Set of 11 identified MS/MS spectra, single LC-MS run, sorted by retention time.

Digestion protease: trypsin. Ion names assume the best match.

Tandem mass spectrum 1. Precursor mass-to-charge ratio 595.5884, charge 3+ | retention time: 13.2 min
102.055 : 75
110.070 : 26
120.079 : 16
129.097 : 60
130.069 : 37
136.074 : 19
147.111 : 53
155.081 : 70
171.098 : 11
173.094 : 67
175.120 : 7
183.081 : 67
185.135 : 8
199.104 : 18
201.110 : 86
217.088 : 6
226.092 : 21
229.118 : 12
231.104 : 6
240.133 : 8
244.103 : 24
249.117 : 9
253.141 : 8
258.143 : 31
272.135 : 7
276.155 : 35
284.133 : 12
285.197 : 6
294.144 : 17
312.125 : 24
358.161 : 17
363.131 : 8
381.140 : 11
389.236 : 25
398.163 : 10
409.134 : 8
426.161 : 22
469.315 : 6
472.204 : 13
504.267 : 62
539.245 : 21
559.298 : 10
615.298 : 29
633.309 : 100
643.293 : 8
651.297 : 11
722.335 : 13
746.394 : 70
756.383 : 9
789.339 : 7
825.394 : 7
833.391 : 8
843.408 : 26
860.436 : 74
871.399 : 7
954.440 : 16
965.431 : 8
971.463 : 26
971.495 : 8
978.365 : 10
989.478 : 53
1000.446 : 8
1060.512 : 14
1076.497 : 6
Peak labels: 147.111: y1 | 504.267: y4 | 651.297: y5 | 722.335: y6 | 965.431: y8 | 229.118: b2 | 258.143: a3 | 102.055: E immonium
Top hit: DIGSESTEDQAM[Oxidation]EDIK via the M+1 peak [85%]
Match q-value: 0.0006

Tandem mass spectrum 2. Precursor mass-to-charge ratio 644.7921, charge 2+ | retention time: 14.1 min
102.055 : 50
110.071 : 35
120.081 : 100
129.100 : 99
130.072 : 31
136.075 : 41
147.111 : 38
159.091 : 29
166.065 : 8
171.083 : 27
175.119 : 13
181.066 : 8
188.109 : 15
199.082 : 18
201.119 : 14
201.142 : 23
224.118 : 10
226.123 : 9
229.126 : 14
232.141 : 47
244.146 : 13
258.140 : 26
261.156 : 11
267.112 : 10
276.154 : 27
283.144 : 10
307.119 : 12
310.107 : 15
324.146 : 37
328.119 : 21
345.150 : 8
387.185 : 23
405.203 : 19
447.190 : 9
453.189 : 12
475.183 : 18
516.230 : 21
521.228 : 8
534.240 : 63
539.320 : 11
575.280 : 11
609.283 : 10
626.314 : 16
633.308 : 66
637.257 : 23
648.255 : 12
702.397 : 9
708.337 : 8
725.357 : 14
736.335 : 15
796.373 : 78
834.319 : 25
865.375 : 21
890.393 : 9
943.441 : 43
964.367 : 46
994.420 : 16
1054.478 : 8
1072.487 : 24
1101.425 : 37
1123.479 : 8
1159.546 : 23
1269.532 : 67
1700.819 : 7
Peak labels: 147.111: y1 | 276.154: y2 | 405.203: y3 | 534.240: y4 | 633.308: y5 | 796.373: y6 | 943.441: y7 | 1072.487: y8 | 258.140: y2-H2O | 387.185: y3-H2O | 516.230: y4-H2O | 1054.478: y8-H2O | 328.119: b3-NH3 | 475.183: b4-NH3 | 637.257: b5-H2O | 736.335: b6-H2O | 865.375: b7-H2O | 994.420: b8-H2O | 521.228: int. YVEE | 102.055: E immonium | 120.081: F immonium | 136.075: Y immonium
Top hit: QSEFYVEEEK via the M+1 peak [99%]
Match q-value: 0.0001

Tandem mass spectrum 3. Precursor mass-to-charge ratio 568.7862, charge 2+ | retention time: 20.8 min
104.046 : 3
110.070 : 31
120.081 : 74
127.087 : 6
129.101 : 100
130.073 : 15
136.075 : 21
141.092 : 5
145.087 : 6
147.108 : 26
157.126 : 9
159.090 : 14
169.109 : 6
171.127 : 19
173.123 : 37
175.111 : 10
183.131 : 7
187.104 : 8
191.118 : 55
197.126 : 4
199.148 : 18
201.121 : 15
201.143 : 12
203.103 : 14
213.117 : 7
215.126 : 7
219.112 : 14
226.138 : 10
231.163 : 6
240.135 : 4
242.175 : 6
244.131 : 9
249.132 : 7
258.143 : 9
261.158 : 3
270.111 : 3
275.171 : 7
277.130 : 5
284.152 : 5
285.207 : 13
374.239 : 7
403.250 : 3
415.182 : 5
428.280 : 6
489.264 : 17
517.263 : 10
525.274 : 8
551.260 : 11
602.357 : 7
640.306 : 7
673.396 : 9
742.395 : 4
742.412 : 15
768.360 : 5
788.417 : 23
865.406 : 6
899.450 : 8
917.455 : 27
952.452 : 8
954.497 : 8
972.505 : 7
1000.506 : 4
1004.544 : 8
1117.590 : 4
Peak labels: 275.171: y2 | 374.239: y3 | 489.264: y4 | 602.357: y5 | 673.396: y6 | 788.417: y7 | 917.455: y8 | 219.112: b2 | 129.101: y1-H2O | 258.143: y2-NH3 | 899.450: y8-H2O | 191.118: a2 | 415.182: int. DAID | 120.081: F immonium
Top hit: AFEDAIDVQK via the M+1 peak [99%]
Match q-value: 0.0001

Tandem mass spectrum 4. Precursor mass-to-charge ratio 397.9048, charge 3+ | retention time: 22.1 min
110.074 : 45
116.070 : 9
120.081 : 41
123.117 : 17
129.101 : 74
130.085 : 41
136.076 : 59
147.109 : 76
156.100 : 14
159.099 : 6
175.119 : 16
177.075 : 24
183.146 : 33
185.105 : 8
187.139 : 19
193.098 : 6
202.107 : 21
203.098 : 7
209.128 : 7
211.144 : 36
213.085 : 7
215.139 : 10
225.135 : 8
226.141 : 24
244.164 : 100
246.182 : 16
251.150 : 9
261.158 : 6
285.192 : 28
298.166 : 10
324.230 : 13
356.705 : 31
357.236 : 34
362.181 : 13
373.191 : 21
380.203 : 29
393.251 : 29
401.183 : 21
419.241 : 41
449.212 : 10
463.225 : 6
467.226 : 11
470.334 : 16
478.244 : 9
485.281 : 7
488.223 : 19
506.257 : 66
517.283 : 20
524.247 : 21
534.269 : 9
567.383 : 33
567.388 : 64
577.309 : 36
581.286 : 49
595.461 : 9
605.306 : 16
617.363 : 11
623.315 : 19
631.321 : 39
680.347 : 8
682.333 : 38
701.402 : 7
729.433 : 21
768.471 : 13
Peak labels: 244.164: y2 | 470.334: y4 | 567.388: y5 | 467.226: b4 | 524.247: b5 | 623.315: b6 | 129.101: y1-H2O | 130.085: y1-NH3 | 362.181: b3-H2O | 449.212: b4-H2O | 605.306: b6-H2O | 215.139: a2 | 324.230: int. PLL
Top hit: ELHSGVPLLPK via the M+2 peak [99%]
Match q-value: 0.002

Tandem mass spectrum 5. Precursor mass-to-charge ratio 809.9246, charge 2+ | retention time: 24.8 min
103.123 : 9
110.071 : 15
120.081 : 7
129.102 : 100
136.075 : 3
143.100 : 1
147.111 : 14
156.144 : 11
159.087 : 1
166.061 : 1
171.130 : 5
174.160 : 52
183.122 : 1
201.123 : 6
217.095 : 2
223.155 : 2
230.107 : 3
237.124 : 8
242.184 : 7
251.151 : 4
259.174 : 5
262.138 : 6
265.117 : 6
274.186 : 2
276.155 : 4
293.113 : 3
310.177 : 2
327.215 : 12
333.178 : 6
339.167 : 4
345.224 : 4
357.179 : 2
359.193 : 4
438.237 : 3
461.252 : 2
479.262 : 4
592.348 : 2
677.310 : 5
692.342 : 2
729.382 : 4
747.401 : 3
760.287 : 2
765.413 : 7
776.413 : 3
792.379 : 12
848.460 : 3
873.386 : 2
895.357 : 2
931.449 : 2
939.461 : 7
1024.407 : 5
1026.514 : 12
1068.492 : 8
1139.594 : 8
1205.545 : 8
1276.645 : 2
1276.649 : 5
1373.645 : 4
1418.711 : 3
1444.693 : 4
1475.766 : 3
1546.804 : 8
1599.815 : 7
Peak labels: 147.111: y1 | 776.413: y8 | 939.461: y9 | 1026.514: y10 | 1139.594: y11 | 1276.649: y12 | 479.262: b4 | 592.348: b5 | 129.102: y1-H2O | 242.184: y2-H2O | 461.252: b4-H2O | 201.123: a2 | 110.071: H immonium | 136.075: Y immonium
Top hit: EVLHLSYSSPTSGIK via the M+1 peak [85%]
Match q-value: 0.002

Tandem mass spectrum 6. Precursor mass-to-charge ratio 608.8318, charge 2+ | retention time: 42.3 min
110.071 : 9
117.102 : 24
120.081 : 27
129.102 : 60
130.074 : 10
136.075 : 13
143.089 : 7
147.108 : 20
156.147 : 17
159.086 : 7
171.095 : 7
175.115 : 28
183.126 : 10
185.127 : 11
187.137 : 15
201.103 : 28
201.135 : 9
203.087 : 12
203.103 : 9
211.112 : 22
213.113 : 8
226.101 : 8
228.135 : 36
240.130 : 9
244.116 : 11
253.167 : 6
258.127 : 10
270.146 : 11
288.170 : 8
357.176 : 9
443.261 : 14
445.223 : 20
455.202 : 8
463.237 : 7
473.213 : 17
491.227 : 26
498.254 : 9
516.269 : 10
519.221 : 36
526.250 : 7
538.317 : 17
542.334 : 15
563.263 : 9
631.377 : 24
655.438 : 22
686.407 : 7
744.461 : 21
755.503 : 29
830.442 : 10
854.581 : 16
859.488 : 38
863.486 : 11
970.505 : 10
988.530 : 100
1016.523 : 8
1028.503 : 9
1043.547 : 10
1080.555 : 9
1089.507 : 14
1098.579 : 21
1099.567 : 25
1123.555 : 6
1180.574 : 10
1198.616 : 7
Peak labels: 631.377: y5 | 744.461: y6 | 859.488: y7 | 988.530: y8 | 228.135: b2 | 357.176: b3 | 1098.579: y9-H2O | 1099.567: y9-NH3
Top hit: VQEDLTELIR via the M+1 peak [85%]
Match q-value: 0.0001

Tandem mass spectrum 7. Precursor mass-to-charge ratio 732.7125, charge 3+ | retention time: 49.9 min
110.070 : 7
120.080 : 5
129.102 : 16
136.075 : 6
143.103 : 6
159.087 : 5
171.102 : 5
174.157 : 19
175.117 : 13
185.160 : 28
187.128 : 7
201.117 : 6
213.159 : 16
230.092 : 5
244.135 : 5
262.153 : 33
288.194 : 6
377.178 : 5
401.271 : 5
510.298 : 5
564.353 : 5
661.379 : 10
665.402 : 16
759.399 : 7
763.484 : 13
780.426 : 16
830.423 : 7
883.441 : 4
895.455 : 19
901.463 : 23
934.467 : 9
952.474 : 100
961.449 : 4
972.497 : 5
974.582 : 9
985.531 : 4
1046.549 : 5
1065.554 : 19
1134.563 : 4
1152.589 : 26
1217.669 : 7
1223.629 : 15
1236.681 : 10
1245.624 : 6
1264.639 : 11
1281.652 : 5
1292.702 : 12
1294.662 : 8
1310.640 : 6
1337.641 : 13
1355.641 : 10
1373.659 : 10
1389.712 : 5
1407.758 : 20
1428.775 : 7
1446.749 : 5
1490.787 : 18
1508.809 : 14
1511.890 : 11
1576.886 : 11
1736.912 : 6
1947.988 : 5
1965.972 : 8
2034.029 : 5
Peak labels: 175.117: y1 | 564.353: y4 | 665.402: y5 | 780.426: y6 | 895.455: y7 | 952.474: y8 | 1065.554: y9 | 1152.589: y10 | 1223.629: y11 | 1294.662: y12 | 213.159: b2 | 830.423: b8 | 901.463: b9 | 972.497: b10 | 934.467: y8-H2O | 1134.563: y10-H2O | 1965.972: y19-NH3 | 510.298: b5-H2O | 883.441: b9-H2O | 136.075: Y immonium
Top hit: LVESVTSNAAASLGDDTYLIR via the M+1 peak [99%]
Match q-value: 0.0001

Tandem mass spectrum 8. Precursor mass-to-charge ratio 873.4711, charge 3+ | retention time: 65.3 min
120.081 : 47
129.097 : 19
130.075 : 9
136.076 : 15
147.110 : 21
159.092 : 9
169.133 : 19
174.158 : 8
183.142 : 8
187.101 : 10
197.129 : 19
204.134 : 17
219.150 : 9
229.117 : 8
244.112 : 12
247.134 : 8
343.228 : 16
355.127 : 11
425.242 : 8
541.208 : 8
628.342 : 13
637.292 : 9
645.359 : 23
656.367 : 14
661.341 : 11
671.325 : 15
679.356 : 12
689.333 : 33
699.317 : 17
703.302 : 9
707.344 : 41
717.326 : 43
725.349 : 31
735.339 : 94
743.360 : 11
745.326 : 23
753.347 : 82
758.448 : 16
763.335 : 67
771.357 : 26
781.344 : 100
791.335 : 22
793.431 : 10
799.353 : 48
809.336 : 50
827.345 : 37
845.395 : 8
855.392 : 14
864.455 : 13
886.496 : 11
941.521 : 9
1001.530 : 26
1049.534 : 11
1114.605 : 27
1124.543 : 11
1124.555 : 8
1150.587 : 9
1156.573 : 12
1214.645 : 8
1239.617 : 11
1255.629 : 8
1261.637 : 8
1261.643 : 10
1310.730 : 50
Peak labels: 343.228: y3 | 645.359: y6 | 758.448: y7 | 886.496: y8 | 1001.530: y9 | 1114.605: y10 | 1310.730: y12 | 628.342: b6-H2O | 219.150: a2 | 120.081: F immonium
Top hit: FVQGTLIDGSSSLPVIDQLSNTPVK via the M+3 peak [90%]
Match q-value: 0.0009

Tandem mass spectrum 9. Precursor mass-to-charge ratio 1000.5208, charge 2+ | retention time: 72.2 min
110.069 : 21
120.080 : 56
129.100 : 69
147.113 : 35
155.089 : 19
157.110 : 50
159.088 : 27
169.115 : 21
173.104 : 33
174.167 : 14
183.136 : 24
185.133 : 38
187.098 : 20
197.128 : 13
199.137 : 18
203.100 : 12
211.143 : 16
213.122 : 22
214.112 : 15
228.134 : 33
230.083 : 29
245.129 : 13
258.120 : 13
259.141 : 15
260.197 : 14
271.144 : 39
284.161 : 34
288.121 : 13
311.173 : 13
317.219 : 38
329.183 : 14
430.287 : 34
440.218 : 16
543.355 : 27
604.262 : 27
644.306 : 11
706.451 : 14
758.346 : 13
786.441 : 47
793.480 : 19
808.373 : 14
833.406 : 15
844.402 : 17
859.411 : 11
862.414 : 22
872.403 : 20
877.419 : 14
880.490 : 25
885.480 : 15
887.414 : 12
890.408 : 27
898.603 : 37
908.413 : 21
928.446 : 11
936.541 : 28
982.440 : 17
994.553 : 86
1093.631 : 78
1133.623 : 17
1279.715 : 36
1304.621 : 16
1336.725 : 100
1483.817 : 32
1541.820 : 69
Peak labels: 147.113: y1 | 260.197: y2 | 317.219: y3 | 706.451: y6 | 793.480: y7 | 994.553: y9 | 1093.631: y10 | 1279.715: y11 | 1336.725: y12 | 1483.817: y13 | 228.134: b3 | 329.183: b4 | 311.173: b4-H2O | 440.218: b5-H2O | 644.306: b7-H2O | 887.414: b9-H2O | 129.100: a2 | 288.121: int. TEG | 120.080: F immonium
Top hit: GVATEGFGWVNSSYLLGLK via the M+2 peak [90%]; alternatively GVATEGFGWVNSSYILGLK via the M+2 peak [10%]
Mass alone cannot separate the I and L versions.

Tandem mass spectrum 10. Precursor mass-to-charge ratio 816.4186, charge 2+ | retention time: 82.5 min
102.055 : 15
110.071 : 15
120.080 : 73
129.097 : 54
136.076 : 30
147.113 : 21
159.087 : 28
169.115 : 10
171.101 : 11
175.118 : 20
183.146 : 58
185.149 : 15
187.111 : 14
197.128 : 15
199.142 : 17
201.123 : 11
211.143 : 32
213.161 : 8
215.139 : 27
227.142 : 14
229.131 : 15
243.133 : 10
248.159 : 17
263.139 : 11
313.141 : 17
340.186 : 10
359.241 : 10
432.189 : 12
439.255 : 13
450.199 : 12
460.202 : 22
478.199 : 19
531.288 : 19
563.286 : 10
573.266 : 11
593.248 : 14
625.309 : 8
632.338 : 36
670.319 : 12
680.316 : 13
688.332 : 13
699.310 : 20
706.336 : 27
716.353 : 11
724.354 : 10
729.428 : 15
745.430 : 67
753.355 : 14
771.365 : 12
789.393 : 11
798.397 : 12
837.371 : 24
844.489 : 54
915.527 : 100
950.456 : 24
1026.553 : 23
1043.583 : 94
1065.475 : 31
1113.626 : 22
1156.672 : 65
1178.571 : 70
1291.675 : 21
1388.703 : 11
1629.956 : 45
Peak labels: 147.113: y1 | 248.159: y2 | 593.248: y5 | 706.336: y6 | 837.371: y7 | 950.456: y8 | 1065.475: y9 | 1178.571: y10 | 1388.703: y12 | 243.133: b2 | 340.186: b3 | 460.202: y4-H2O | 102.055: a1 | 215.139: a2 | 439.255: int. PILD
Top hit: ELPILDLMIDDDTK via the M+1 peak [99%]
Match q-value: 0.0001

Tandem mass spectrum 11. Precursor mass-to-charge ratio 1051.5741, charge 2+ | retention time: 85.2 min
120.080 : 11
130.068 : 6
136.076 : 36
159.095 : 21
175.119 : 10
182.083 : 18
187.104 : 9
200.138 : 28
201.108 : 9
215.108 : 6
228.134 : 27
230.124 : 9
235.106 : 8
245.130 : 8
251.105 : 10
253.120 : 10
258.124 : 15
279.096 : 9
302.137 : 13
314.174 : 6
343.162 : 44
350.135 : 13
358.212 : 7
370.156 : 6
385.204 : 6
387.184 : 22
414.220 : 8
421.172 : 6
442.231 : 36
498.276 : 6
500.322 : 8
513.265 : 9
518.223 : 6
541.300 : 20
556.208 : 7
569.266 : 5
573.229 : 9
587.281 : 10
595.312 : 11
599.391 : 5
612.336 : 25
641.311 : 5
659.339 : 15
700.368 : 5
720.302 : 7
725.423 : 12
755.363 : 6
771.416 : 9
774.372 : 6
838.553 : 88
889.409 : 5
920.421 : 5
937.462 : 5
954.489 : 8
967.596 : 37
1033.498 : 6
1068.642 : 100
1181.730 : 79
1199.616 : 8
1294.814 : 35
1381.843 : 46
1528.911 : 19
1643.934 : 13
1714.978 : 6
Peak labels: 175.119: y1 | 838.553: y8 | 967.596: y9 | 1068.642: y10 | 1181.730: y11 | 1294.814: y12 | 1381.843: y13 | 1528.911: y14 | 1643.934: y15 | 1714.978: y16 | 258.124: b2 | 573.229: b5 | 720.302: b6 | 920.421: b8 | 1033.498: b9 | 235.106: int. FS | 350.135: int. DFS | 421.172: int. ADFS | 120.080: F immonium
Top hit: WAEADFSLLTEPAAVILVR via the M+1 peak [99%]
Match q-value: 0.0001